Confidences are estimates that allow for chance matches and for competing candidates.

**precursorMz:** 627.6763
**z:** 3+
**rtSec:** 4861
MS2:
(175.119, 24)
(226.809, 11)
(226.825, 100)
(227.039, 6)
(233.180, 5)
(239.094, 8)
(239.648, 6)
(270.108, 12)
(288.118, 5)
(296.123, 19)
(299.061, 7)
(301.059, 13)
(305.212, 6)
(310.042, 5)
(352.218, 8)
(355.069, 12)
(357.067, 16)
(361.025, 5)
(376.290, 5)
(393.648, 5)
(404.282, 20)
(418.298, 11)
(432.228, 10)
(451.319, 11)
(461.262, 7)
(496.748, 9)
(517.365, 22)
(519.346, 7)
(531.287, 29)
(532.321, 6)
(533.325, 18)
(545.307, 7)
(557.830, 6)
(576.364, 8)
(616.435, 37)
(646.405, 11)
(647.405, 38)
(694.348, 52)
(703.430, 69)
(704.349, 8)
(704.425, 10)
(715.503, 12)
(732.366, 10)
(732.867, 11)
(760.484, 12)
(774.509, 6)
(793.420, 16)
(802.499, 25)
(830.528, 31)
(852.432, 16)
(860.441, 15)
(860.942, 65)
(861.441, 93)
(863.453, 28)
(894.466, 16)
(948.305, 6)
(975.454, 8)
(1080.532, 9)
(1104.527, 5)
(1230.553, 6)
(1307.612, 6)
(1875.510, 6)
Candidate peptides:
#1 (+304.21)-LTGALEEAANEFRR, probability 0.99
Modified residues: a TMTpro tag on the N-terminus
Chemical formula: C75[13C]7H134N22[15N]2O26
Theoretical neutral mass: 1880.0077 Da
Precursor error: -0.3 ppm
Matched intensity: 18%
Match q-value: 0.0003
Annotated peaks:
175.119  y1
239.648  y3 2+
305.212  whole tag
418.298  b1
432.228  y7 2+
461.262  y3-NH3
496.748  y8 2+
519.346  b2
576.364  b3
647.405  b4
704.349  y5-NH3
732.366  y13 2+
732.867  y13 2+ isotope
760.484  b5
863.453  y7

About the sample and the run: Cleaved with trypsin. The peptides were measured on Orbitrap Fusion Lumos.